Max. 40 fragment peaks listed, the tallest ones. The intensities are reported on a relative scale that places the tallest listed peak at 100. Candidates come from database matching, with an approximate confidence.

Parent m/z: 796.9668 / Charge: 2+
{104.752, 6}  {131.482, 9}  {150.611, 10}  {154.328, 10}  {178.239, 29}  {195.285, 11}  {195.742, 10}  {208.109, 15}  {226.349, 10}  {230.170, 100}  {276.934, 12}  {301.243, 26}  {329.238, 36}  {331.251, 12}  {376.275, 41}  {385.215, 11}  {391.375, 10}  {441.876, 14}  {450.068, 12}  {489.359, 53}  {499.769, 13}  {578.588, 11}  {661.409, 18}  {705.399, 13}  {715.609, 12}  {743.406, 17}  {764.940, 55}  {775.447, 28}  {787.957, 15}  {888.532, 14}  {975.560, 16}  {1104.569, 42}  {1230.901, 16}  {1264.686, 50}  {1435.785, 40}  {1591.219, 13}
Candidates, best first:
1. [TMT6plex]-VSTTSINGDLK[TMT6plex] | 0.99
Modifications: a TMT 6/10/11-plex tag on the N-terminus and a TMT 6/10/11-plex tag on K11
Chemical formula: C63[13C]8H123N15[15N]2O23
Explained intensity: 56%
Protein's organism: Felis catus
Stretches of unproven order: S2-T4, G8-D9
Peak assignments:
{104.752, 6}(unassigned)  {131.482, 9}(unassigned)  {150.611, 10}(unassigned)  {154.328, 10}(unassigned)  {178.239, 29}(unassigned)  {195.285, 11}(unassigned)  {195.742, 10}(unassigned)  {208.109, 15}(unassigned)  {226.349, 10}(unassigned)  {230.170, 100}(cleaved tag)  {276.934, 12}(unassigned)  {301.243, 26}(a1)  {329.238, 36}(b1)  {331.251, 12}(unassigned)  {376.275, 41}(y1)  {385.215, 11}(unassigned)  {391.375, 10}(unassigned)  {441.876, 14}(unassigned)  {450.068, 12}(unassigned)  {489.359, 53}(y2)  {499.769, 13}(unassigned)  {578.588, 11}(unassigned)  {661.409, 18}(y4)  {705.399, 13}(b5)  {715.609, 12}(unassigned)  {743.406, 17}(unassigned)  {764.940, 55}(unassigned)  {775.447, 28}(y5)  {787.957, 15}(parent-18(2+))  {888.532, 14}(y6)  {975.560, 16}(y7)  {1104.569, 42}(b9)  {1230.901, 16}(unassigned)  {1264.686, 50}(y10)  {1435.785, 40}(unassigned)  {1591.219, 13}(unassigned)

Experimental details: In terms of species, the sample is from Felis catus. Experimental condition: material: kidney cortex. Peptides were generated by digestion with trypsin. Acquisition instrument: Orbitrap Fusion Lumos.